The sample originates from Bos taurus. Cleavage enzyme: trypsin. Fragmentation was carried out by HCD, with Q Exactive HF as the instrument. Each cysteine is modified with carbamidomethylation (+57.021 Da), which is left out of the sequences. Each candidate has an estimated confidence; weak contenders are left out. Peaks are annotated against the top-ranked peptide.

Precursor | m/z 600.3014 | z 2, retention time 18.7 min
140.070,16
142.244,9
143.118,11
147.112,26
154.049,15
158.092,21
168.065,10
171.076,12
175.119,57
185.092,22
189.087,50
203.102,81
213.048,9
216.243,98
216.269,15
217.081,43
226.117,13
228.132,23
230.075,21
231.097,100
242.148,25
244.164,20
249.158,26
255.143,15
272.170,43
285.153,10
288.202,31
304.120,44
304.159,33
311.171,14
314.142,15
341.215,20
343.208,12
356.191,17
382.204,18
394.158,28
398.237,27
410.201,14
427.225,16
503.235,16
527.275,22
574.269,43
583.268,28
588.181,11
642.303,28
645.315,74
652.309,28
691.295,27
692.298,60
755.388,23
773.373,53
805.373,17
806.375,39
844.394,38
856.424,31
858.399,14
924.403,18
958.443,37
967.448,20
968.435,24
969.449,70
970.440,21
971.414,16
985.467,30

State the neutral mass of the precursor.
1198.588 Da, i.e. (m/z − 1.00728) × 2.

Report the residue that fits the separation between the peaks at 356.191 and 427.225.
Observed difference: 71.034. Matching residue: alanine (A). Residue mass: 71.037.

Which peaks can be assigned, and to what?
mz,ion
645.32,y6+
175.12,y1+
773.37,y7+
574.27,y5+
272.17,y2+
844.39,y8+
958.44,y9+
242.15,b3+
158.09,y1-NH3+
356.19,b4+
503.24,y4+
427.23,b5+
314.14,int(NAQ)
255.14,y2-NH3+
410.20,b5-NH3+
343.21,y3+
285.15,int(GLN)

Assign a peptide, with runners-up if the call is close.
AGLNAQAACAPR
Estimated probability: 99%
Probably co-isolated: SEETLDEGPPK (2+, m/z 601.28): y1+ 147.11, b2+ 217.08, y2+ 244.16, y3+ 341.22, y4+ 398.24, y5+ 527.28, y6+ 642.30, y7+ 755.39